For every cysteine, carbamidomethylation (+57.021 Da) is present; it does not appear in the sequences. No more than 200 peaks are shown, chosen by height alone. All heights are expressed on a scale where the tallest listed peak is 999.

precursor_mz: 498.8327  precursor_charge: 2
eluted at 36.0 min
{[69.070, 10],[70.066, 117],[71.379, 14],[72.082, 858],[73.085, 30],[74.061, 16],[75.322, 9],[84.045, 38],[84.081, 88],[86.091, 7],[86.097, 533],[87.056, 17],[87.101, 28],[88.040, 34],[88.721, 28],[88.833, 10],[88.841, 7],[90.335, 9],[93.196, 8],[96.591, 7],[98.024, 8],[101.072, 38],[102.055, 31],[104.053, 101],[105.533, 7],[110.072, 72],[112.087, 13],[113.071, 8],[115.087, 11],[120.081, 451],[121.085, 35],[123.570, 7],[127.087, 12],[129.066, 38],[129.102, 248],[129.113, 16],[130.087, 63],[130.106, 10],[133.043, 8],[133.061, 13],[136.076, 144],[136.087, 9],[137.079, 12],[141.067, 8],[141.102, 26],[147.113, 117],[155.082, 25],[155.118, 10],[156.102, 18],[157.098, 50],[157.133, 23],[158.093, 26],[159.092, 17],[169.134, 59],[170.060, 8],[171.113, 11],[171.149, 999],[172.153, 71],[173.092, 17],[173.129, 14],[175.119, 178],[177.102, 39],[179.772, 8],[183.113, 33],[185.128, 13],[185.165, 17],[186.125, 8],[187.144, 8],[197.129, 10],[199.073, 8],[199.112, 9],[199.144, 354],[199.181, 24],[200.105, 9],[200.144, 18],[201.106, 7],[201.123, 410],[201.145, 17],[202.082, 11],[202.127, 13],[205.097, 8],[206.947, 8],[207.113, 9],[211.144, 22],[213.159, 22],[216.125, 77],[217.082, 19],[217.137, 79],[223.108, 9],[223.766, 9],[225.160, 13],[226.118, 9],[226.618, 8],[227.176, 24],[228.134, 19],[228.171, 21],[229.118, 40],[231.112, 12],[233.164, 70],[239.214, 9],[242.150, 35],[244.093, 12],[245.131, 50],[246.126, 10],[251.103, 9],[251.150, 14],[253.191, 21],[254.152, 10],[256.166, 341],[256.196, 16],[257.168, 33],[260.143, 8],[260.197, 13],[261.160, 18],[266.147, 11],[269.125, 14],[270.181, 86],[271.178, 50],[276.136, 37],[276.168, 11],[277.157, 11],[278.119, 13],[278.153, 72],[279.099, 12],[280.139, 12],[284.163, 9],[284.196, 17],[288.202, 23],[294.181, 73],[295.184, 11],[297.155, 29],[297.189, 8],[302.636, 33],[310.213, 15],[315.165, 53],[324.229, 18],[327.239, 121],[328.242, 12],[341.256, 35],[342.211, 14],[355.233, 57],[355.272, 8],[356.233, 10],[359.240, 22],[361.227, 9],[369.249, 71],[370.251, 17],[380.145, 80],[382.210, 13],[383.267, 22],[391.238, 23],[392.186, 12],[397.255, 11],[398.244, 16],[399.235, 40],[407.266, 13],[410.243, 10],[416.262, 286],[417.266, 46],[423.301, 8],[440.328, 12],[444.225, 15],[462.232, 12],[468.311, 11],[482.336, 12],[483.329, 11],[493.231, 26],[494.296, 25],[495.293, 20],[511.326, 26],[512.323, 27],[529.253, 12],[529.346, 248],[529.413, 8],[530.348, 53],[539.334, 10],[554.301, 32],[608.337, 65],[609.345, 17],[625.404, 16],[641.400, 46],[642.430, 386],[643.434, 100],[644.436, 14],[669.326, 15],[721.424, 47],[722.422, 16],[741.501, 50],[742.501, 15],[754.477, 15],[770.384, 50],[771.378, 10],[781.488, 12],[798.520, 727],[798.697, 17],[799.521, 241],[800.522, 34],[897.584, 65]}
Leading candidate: VVGVLLGALR
Estimated confidence: 99%
Chemical formula: C46H85N13O11 | Explained intensity: 63% | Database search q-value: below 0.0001 | Protein's organism: Echinococcus multilocularis | Order taken from the database: none
Peak assignments:
- 72.082: immonium V
- 73.085: immonium V isotope
- 86.097: immonium L/I
- 87.101: immonium L/I isotope
- 101.072: internal-GA-CO
- 112.087: immonium R-NH3
- 129.066: internal-GA
- 129.102: internal-VG-CO
- 129.113: immonium R
- 130.106: internal-VG-CO isotope
- 157.098: internal-VG
- 157.133: internal-AL-CO
- 158.093: y1-NH3+
- 171.113: internal-LG
- 171.149: a2+
- 172.153: a2+ isotope
- 175.119: y1+
- 185.128: internal-AL
- 185.165: internal-VL-CO
- 199.144: b2+
- 199.181: internal-LL-CO
- 213.159: internal-VL
- 227.176: internal-LL
- 228.171: a3+
- 242.150: internal-LGA
- 256.166: b3+
- 257.168: b3+ isotope
- 270.181: internal-GVL
- 271.178: y2-NH3+
- 284.196: internal-LLG
- 288.202: y2+
- 327.239: a4+
- 328.242: a4+ isotope
- 342.211: y3-NH3+
- 355.233: b4+
- 356.233: b4+ isotope
- 359.240: y3+
- 369.249: internal-VGVL
- 370.251: internal-VGVL isotope
- 383.267: internal-GVLL
- 399.235: y4-NH3+
- 416.262: y4+
- 417.266: y4+ isotope
- 512.323: y5-NH3+
- 529.346: y5+
- 530.348: y5+ isotope
- 625.404: y6-NH3+
- 642.430: y6+
- 643.434: y6+ isotope
- 644.436: y6+ 2nd isotope
- 741.501: y7+
- 742.501: y7+ isotope
- 781.488: y8-NH3+
- 798.520: y8+
- 799.521: y8+ isotope
- 800.522: y8+ 2nd isotope
- 897.584: y9+

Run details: The sample originates from Echinococcus multilocularis. The proteins had been digested by trypsin. The experiment used HCD for fragmentation.